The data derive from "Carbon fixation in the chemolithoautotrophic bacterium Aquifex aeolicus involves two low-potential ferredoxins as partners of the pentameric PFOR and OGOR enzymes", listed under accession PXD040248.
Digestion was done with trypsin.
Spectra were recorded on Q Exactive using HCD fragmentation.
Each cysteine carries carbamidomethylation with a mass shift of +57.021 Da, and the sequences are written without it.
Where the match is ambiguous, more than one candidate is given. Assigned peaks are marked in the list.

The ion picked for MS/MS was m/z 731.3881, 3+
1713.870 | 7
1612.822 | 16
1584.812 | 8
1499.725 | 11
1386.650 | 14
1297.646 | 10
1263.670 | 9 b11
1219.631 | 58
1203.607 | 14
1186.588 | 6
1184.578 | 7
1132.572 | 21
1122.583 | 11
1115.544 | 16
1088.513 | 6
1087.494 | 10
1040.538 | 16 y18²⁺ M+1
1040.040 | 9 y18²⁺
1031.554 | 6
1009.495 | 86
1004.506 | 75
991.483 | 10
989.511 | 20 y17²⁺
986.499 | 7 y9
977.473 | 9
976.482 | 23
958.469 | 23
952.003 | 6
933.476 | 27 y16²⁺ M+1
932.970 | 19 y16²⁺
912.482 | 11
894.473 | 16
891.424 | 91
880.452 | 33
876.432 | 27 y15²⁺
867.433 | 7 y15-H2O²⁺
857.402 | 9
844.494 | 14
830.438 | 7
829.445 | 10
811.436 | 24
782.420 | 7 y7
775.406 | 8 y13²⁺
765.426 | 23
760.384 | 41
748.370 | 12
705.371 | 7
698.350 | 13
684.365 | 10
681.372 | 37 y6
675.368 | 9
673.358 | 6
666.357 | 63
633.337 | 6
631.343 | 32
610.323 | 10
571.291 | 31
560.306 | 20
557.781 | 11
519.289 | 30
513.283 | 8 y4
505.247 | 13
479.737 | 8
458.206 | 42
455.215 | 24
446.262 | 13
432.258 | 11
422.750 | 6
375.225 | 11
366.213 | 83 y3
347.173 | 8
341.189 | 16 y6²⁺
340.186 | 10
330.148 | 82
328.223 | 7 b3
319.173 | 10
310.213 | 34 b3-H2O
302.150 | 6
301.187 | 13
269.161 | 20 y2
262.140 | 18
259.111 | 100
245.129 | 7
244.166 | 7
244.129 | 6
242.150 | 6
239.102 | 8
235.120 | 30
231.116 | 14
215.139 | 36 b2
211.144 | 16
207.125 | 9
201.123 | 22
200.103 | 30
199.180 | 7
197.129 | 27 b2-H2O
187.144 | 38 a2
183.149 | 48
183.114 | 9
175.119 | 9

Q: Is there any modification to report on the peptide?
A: No, none.

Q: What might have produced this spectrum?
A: ITLISDRPYFGFTPAFPHL - 99%

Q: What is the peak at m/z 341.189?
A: m/z: 341.189 | Ion: y6²⁺ | Description: the last 6 residues (PAFPHL), charge 2+